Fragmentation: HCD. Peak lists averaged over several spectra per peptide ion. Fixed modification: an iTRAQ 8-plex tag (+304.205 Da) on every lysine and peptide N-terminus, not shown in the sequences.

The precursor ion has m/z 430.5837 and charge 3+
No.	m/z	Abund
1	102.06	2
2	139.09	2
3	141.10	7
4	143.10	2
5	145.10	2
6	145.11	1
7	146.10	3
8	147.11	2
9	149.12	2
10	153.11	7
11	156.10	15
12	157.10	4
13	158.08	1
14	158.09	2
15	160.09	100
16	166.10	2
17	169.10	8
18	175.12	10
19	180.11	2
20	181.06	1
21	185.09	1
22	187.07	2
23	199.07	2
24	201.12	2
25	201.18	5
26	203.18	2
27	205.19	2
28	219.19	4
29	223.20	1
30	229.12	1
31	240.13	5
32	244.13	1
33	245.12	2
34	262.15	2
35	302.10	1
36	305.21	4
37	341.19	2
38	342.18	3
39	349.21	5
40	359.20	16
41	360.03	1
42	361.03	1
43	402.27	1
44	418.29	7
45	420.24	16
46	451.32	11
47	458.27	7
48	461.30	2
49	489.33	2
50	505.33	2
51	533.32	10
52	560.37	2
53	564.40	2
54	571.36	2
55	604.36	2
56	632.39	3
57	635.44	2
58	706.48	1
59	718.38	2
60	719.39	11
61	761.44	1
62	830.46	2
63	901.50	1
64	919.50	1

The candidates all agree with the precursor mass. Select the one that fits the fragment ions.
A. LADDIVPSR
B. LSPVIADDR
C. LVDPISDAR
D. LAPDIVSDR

Choice A (LADDIVPSR). A count of matched b and y ions gives 10 for A, 3 for B, 3 for C and 3 for D.

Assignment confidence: secure
Peak assignments: {"158.09": "y1-NH3", "175.12": "y1", "180.11": "y3 2+", "245.12": "y2-NH3", "262.15": "y2", "302.10": "internal ADD", "305.21": "cleaved tag", "341.19": "y3-H2O", "342.18": "y3-NH3", "359.20": "y3", "418.29": "b1", "458.27": "y4", "489.33": "b2", "571.36": "y5", "604.36": "b3", "719.39": "b4"}